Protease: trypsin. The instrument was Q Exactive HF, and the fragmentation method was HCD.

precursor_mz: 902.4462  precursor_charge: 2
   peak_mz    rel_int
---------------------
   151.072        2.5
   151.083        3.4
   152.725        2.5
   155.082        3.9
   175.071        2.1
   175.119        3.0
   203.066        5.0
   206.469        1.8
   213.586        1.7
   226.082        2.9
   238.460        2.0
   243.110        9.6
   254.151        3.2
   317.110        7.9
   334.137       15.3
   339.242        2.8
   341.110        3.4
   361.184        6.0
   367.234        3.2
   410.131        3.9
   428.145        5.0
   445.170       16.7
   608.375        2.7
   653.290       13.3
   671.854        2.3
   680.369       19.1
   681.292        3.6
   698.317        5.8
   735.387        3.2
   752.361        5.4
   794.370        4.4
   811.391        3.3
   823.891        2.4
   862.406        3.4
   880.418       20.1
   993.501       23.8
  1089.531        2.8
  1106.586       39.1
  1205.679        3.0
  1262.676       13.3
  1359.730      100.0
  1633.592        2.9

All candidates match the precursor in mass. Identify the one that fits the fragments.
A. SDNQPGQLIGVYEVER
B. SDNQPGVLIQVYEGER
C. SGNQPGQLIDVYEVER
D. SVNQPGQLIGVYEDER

B fits best. The b and y ions that match come to 7 for A, 15 for B, 1 for C and 2 for D.

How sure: 99%
Ion assignments: int PG = 155.082; a(2) = 175.071; y(1) = 175.119; b(2) = 203.066; int NQ = 243.110; int PGV = 254.151; b(3) = 317.110; y(3) = 361.184; int PGVL = 367.234; b(4)-NH3 = 428.145; b(4) = 445.170; int PGVLIQ = 608.375; y(5) = 653.290; y(12)-NH3++ = 671.854; y(12)++ = 680.369; b(7)-NH3 = 681.292; b(7) = 698.317; y(13)-H2O++ = 735.387; y(6) = 752.361; b(8)-NH3 = 794.370; b(8) = 811.391; y(7)-H2O = 862.406; y(7) = 880.418; y(8) = 993.501; y(9) = 1106.586; y(11) = 1262.676; y(12) = 1359.730